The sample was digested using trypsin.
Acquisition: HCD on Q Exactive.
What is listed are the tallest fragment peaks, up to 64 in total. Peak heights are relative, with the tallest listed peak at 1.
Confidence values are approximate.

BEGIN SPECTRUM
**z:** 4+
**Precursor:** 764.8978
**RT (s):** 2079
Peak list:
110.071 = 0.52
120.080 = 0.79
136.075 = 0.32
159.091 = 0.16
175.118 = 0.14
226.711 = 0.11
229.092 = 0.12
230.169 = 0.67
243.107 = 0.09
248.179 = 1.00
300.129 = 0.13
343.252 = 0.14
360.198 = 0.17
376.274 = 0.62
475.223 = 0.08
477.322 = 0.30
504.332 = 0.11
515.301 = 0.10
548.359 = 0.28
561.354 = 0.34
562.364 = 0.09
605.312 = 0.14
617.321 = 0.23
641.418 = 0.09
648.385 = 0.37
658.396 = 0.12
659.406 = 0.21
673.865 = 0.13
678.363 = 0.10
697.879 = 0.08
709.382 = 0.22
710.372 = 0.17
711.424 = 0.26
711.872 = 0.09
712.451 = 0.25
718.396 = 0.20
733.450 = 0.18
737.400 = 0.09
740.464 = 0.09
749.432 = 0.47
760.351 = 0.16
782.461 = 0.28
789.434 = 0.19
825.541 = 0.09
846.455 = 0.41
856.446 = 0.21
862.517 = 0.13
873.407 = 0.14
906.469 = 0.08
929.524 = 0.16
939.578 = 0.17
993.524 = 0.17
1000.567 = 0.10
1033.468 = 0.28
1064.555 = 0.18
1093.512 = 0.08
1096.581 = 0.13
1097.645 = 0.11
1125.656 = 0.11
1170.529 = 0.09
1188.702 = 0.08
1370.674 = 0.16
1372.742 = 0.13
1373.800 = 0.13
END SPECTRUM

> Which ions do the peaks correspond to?
376.274 → y1 +K[+229.1629]
504.332 → y2 +Q
561.354 → y3 +G
648.385 → y4 +S
749.432 → y5 +T
862.517 → y6 +L
605.312 → b3 +[+229.1629]-M[+15.9949]VE
718.396 → b4 +I
789.434 → b5 +A
846.455 → b6 +G
993.524 → b7 +F
1064.555 → b8 +A
515.301 → y8-H2O++
782.461 → b6-CH4SO
929.524 → b7-CH4SO
1000.567 → b8-CH4SO
229.092 → internal GGN
243.107 → internal GNA
300.129 → internal GGNA
120.080 → imm F
136.075 → imm Y
230.169 → whole tag
562.364 → y3 isotope

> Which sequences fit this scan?
[+229.1629]-M[+15.9949]VEIAGFAQNQQYGLGGNALTSGQK[+229.1629] (prob. 0.99)

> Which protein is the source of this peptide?
(thale cress) hypothetical protein (AXX17_At1g48980, A0A178W6Q7), residues 149 to 173.

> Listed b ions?
b3, b4, b5, b6, b7 and b8.

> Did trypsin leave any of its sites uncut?
Missed sites: 0.